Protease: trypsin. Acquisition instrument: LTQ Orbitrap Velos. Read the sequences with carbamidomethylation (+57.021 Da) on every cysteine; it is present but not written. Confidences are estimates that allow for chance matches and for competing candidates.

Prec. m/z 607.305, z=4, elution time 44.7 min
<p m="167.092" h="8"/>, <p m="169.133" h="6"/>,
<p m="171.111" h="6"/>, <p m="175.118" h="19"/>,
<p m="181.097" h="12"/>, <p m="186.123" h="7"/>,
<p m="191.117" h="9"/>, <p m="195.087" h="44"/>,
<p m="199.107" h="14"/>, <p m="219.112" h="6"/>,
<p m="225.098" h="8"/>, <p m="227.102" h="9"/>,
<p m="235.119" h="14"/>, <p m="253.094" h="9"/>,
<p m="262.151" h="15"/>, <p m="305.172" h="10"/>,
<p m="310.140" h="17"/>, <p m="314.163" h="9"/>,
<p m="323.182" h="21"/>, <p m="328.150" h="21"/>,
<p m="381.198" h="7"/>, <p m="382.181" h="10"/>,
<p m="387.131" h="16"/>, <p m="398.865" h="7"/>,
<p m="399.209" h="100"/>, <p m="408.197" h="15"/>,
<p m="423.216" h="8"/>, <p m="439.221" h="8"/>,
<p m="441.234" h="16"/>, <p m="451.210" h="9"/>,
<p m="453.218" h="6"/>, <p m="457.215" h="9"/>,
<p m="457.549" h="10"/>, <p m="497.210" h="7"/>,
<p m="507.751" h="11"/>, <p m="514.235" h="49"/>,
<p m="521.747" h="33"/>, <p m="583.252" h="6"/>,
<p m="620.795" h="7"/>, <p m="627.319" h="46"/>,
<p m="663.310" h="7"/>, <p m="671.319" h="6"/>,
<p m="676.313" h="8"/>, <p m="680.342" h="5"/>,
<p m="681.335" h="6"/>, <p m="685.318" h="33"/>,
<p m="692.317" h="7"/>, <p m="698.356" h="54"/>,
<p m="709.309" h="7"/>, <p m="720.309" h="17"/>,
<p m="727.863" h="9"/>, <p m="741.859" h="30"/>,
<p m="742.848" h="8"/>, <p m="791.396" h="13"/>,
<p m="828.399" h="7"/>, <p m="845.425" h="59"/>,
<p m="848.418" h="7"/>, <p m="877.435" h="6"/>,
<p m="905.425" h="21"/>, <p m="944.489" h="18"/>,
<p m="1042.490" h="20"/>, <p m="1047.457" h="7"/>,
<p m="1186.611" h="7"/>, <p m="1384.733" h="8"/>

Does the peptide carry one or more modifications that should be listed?
No modifications to list.

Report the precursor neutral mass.
First m/z − 1.00728, then × 4: 2425.191 Da.

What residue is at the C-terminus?
Arginine (R).

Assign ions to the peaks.
| m/z | ion |
|---|---|
| 167.092 | a2 |
| 171.111 | internal PT-CO |
| 175.118 | y1 |
| 181.097 | internal PT-H2O |
| 186.123 | internal GK |
| 191.117 | internal FA-CO |
| 195.087 | b2 |
| 199.107 | internal PT |
| 219.112 | internal FA |
| 225.098 | internal HS |
| 227.102 | internal PE |
| 235.119 | internal HP |
| 253.094 | internal DH |
| 262.151 | y2 |
| 305.172 | b3-H2O |
| 310.140 | internal PTE-H2O |
| 314.163 | y5^2 |
| 323.182 | b3 |
| 328.150 | internal PTE |
| 381.198 | y3-H2O |
| 382.181 | y3-NH3 |
| 387.131 | internal PEC |
| 399.209 | y3 |
| 423.216 | y7^2 |
| 441.234 | internal PTEL |
| 453.218 | b8^2 |
| 457.215 | b12^3 |
| 457.549 | b12^3 isotope |
| 497.210 | y4-NH3 |
| 514.235 | y4 |
| 521.747 | b9^2 |
| 583.252 | internal PECPV |
| 620.795 | b11^2 |
| 627.319 | y5 |
| 676.313 | b12-H2O^2 |
| 680.342 | y6-H2O |
| 681.335 | y6-NH3 |
| 685.318 | b12^2 |
| 698.356 | y6 |
| 709.309 | b6 |
| 720.309 | internal PECPVH |
| 741.859 | b13^2 |
| 791.396 | b14^2 |
| 828.399 | y7-NH3 |
| 845.425 | y7 |
| 877.435 | a8 |
| 905.425 | b8 |
| 944.489 | y8 |
| 1042.490 | b9 |
| 1186.611 | y10 |

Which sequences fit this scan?
HGKPECPVHPTELVFALDHSR
Reliability: 0.99
Alternative assignments: none

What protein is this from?
Collagen alpha-6(VI) chain (COL6A6, A6NMZ7), residues 1746 to 1766.